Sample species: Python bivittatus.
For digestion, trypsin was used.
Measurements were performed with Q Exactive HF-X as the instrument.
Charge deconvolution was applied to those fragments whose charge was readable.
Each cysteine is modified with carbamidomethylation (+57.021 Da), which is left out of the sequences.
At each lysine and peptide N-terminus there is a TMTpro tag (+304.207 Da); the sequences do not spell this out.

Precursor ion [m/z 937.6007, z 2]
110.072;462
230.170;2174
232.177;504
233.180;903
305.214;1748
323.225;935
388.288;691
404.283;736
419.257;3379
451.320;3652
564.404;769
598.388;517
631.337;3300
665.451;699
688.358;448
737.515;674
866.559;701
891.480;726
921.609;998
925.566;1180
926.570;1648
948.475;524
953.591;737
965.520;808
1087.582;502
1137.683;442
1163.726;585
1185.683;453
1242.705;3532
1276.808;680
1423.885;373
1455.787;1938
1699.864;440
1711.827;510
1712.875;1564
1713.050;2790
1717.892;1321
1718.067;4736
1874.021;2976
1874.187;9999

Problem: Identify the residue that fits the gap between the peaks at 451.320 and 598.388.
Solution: The gap comes to 147.068. The residue that fits is phenylalanine (F), residue mass 147.068.

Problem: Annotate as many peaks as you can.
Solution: intact tag (305.21) | y1+ (451.32) | y2+ (598.39) | b1+ (737.52) | b2+ (866.56) | y5+ (921.61) | b3+ (953.59) | y7+ (1137.68) | b5+ (1163.73) | b6+ (1276.81) | b7+ (1423.89) | p+ (1874.19)

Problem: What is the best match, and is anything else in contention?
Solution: KESPLLFK (prob. 99%)

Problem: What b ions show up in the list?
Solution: b1, b2, b3, b5, b6 and b7.